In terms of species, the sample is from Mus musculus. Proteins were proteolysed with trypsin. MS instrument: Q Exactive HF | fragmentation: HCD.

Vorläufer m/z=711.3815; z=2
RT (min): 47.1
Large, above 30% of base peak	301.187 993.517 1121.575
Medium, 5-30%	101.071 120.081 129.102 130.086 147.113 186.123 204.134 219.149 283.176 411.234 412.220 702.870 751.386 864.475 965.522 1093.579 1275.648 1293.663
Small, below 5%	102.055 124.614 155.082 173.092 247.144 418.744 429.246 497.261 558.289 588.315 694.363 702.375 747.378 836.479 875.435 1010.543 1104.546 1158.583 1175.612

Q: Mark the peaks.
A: y3 = 301.187; b9 = 1121.575; b8 = 993.517; a9 = 1093.579; y2 = 204.134; y1 = 147.113; p-NH3++ = 702.870; b7 = 864.475; y1-H2O = 129.102; y4-NH3 = 412.220; y3-H2O = 283.176; a2 = 219.149; a8 = 965.522; imm. F = 120.081; b11 = 1275.648; imm. Q = 101.071; y4-H2O = 411.234; b6 = 751.386; y1-NH3 = 130.086; y2-H2O = 186.123; b2 = 247.144; b9-NH3 = 1104.546; y4 = 429.246; b8++ = 497.261; a7 = 836.479; y10-NH3 = 1158.583; PG internal = 155.082; p-H2O++ = 702.375; y5 = 558.289; y10 = 1175.612; imm. E = 102.055

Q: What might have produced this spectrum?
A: FVARNYLEQPGK
Posterior probability: 0.99

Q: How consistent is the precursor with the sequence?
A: The calculated m/z is 711.3804, so the error is +1.5 ppm.

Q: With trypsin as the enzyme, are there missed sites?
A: The sequence shows 1: after R4.

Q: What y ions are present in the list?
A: y1, y2, y3, y4, y5 and y10.

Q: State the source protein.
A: Sarcoplasmic/endoplasmic reticulum calcium ATPase 2 (Atp2a2, O55143), residues 985 to 996.